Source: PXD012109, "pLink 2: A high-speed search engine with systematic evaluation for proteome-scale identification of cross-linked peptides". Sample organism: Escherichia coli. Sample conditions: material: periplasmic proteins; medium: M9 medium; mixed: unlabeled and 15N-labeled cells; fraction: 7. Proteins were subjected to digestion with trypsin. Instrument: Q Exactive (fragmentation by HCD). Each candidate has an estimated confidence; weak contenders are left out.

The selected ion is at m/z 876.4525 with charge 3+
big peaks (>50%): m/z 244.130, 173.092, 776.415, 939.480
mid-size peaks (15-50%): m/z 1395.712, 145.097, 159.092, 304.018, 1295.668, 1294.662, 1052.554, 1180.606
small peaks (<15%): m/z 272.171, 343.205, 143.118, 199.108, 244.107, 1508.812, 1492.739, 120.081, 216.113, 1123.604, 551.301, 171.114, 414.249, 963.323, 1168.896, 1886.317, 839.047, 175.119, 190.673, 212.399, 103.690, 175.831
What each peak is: 175.119 -> y1 +R; 272.171 -> y2 +P; 343.205 -> y3 +A; 414.249 -> y4 +A; 551.301 -> y5 +H; 776.415 -> y7 +PQ; 939.480 -> y8 +Y; 1052.554 -> y9 +I; 1123.604 -> y10 +A; 1180.606 -> y11 +G; 1294.662 -> y12 +N; 1395.712 -> y13 +T; 1508.812 -> y14 +L; 173.092 -> b2 +TA; 244.130 -> b3 +A; 145.097 -> a2; 143.118 -> internal AV-CO; 171.114 -> internal AV; 216.113 -> internal GW-CO; 244.107 -> internal GW; 120.081 -> imm(F); 159.092 -> imm(W); 1295.668 -> y12+i
Suggested sequence: TAAVGWFGDTLLTNGAIYPQHAAPR
How sure: 99%
Chemical formula: C120H179N33O34
Theoretical neutral mass: 2626.3292 Da
Precursor mass error: +2.5 ppm
Cleavages seen: 15 of 24
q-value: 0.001
Observed mass: 2626.336 Da
Peptide ends: one end was not made by the enzyme
Residues whose order the peaks leave open: T1-A2, V4-L11, P19-Q20